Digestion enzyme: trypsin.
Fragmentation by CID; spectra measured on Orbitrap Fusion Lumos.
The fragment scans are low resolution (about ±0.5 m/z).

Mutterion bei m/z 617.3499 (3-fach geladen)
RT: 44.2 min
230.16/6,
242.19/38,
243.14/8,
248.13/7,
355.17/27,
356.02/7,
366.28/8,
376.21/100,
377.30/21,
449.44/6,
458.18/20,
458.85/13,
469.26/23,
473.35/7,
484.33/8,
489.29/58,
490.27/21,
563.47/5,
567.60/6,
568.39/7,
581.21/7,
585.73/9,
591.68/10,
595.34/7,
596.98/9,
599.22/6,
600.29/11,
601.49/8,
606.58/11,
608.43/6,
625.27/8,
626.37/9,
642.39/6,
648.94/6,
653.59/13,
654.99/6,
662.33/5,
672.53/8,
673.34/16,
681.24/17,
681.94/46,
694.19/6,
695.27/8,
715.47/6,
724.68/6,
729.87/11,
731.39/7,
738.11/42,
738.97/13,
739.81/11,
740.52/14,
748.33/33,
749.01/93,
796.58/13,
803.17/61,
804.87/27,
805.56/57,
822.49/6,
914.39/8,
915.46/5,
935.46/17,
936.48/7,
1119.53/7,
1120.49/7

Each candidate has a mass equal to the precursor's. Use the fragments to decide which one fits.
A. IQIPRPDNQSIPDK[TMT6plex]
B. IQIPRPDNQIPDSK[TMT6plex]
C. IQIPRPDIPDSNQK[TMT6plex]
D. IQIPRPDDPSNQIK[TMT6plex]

D = IQIPRPDDPSNQIK[TMT6plex]. How many b and y ions does each candidate match? 8 for A, 9 for B, 8 for C and 15 for D.

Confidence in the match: 0.99
Fragment matches: [(242.19, "b2"), (355.17, "b3"), (356.02, "b3 13C"), (366.28, "y4 2+"), (376.21, "y1"), (377.30, "y1 13C"), (458.18, "y6 2+"), (489.29, "y2"), (490.27, "y2 13C"), (600.29, "y3-NH3"), (608.43, "b5"), (681.24, "b12 2+"), (731.39, "y4"), (738.11, "b13 2+"), (748.33, "y11 2+"), (804.87, "y12 2+"), (935.46, "b8"), (936.48, "b8 13C"), (1119.53, "b10")]